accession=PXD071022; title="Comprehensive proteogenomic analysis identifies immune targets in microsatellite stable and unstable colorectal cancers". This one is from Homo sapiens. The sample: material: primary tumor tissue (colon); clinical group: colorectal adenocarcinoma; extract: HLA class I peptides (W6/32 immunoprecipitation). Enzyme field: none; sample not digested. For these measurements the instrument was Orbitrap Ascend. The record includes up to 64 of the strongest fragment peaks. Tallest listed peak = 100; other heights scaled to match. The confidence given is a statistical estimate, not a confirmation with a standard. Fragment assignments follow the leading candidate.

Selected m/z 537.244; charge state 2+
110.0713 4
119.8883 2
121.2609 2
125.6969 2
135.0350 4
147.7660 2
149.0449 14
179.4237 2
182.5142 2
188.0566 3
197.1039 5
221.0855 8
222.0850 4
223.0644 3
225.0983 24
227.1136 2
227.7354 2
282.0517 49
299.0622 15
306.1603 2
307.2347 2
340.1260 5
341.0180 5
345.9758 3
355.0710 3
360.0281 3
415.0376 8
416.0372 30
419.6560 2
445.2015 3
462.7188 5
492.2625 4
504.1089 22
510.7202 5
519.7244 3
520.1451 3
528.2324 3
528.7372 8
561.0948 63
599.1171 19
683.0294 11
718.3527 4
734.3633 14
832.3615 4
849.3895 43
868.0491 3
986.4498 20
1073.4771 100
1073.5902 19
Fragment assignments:
306.16  y2+ +RM
492.26  y4+ +SV
734.36  y6+ +NQ
849.39  y7+ +D
986.45  y8+ +H
225.10  b2+ +SH
340.13  b3+ +D
462.72  b8++
832.36  y7-NH3+
197.10  a2+
1073.48  prec+
110.07  imm H
Proposed peptide: SHDNQSVRM, probability 0.99
Molecular formula: C41H68N16O16S
Calculated mass: 1072.4720 Da
Share of listed intensity explained: 40%
Cleavages seen: 6 of 8
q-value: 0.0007
From protein: tRNA methyltransferase 10 homolog A (TRMT10A, Q8TBZ6)
Protein positions: 289-297
Protein's organism: Homo sapiens
Observed mass: 1072.473 Da
Order not shown by the fragments: N4-Q5, S6-V7